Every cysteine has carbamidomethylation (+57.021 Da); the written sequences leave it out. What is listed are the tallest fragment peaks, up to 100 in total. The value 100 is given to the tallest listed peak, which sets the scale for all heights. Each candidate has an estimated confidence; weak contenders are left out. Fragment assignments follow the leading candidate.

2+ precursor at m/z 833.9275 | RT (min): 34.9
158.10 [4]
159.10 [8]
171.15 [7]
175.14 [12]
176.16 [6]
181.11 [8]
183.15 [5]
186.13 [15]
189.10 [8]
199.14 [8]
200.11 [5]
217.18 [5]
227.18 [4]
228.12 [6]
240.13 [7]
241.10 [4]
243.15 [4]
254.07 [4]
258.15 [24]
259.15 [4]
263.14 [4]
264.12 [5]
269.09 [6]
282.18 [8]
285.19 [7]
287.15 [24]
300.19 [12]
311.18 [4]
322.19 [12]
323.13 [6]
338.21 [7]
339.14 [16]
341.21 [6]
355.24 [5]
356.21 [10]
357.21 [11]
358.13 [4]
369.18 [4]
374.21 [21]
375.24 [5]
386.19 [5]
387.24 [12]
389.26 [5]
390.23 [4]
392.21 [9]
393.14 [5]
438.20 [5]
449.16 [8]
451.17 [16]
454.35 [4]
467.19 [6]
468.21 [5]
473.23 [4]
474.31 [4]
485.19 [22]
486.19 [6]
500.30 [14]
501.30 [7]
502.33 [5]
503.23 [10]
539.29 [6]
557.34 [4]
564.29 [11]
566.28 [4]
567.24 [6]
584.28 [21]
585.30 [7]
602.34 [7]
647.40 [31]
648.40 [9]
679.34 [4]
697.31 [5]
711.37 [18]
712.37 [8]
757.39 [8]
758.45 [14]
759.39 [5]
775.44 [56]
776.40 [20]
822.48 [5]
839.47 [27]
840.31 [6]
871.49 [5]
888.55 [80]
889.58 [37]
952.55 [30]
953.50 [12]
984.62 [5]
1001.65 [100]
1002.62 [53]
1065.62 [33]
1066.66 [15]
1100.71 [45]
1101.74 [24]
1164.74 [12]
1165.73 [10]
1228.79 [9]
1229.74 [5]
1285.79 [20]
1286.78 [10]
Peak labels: 158.10 is y_1-NH3, 175.14 is y_1, 189.10 is a_2, 199.14 is b_2-H2O, 217.18 is b_2, 300.19 is b_3-H2O, 322.19 is y_2, 357.21 is b_4-H2O, 358.13 is b_4-H2O 13C, 375.24 is b_4, 451.17 is y_3, 485.19 is b_5-H2O, 503.23 is b_5, 564.29 is y_4, 584.28 is b_6-H2O, 602.34 is b_6, 697.31 is b_7-H2O, 711.37 is y_5, 712.37 is y_5 13C, 822.48 is y_6-NH3, 839.47 is y_6, 840.31 is y_6 13C, 952.55 is y_7, 953.50 is y_7 13C, 1065.62 is y_8, 1066.66 is y_8 13C, 1164.74 is y_9, 1165.73 is y_9 13C
Likeliest peptide: ESTGQVLLQFLEM[Oxidation]R
Estimated confidence: high, 99%
Monoisotopic mass: 1665.8396 Da; Intensity explained: 27%; Bonds covered: 11 of 13; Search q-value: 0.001; Source protein: Small ribosomal subunit protein uS4c (rps4, P48270); Location: 98-111; Order not fixed by the main ion series: E1-S2, T3-G4

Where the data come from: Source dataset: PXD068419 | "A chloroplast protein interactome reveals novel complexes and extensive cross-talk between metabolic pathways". Sample origin: Chlamydomonas reinhardtii. Cryo-ground cells, digitonin solubilization, anti-FLAG magnetic bead pull-down with 3xFLAG peptide elution, short SDS-PAGE, in-gel trypsin digestion; nanoLC C18 30-min gradient, Orbitrap Fusion Lumos DDA positive mode, HCD ion-trap MS2. Experimental condition: material: cells; genotype: expressing Venus-3xFLAG-tagged chloroplast protein; treatment: anti-FLAG affinity purification; medium: TP medium, air bubbling, 150 umol photons m-2 s-1 light; extract: FLAG pull-down eluate, in-gel tryptic digest. Protein digestion was performed with trypsin. The measurements were made on Orbitrap Fusion Lumos. Fragment tolerance: 0.5 m/z.